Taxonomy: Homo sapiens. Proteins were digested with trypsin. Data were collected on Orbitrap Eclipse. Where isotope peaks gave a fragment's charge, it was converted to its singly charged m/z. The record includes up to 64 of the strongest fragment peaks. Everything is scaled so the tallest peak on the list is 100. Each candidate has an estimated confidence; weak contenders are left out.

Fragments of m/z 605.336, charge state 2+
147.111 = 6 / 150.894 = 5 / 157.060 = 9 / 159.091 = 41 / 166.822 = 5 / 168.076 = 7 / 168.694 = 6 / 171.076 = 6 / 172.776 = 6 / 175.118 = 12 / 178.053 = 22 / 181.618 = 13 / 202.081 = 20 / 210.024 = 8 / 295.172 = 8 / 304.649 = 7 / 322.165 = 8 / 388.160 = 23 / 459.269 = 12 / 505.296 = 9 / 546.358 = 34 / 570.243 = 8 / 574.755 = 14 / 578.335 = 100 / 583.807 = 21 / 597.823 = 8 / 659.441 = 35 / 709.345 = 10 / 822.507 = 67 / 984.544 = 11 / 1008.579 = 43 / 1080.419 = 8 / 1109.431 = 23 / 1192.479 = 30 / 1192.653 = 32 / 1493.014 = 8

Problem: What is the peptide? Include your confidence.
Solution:
- SNWYLGTIKK [very strong, 99%]

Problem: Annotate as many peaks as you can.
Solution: y1 (147.111), imm. W (159.091), b2 (202.081), b3 (388.160), y5 (546.358), y6 (659.441), y7 (822.507), y8 (1008.579)

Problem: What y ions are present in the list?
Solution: y1, y5, y6, y7 and y8.

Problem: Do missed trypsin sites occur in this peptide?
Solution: Missed cleavages: 1; C-terminal to K9.